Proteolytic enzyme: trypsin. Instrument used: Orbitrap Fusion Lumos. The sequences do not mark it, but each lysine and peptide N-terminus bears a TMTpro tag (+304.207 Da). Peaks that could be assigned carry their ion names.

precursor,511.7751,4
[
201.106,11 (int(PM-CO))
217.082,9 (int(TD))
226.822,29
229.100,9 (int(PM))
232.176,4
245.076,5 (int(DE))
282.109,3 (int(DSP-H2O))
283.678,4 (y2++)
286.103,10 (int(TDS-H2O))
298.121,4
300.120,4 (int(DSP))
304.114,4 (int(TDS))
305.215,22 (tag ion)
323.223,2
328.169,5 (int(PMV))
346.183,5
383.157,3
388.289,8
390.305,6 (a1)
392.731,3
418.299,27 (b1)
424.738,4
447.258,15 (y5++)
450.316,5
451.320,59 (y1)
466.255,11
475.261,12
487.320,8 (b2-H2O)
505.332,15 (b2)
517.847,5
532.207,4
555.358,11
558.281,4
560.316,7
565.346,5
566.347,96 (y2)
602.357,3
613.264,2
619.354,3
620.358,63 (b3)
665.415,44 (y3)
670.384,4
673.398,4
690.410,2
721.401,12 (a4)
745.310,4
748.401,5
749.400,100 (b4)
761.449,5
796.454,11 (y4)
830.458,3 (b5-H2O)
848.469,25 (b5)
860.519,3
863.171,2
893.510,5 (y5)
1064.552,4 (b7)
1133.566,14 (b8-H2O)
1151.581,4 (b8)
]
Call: LSDEVTDSPMVDK
Match probability: 0.99
PTMs: only the fixed ones; Chemical formula: C75[13C]14H148N16[15N]4O31S; Calculated monoisotopic mass: 2043.0691 Da; Precursor mass error: +1.1 ppm; Explained intensity: 79%; Bonds covered: 11 of 12; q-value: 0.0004; Stretches of unproven order: T6-D7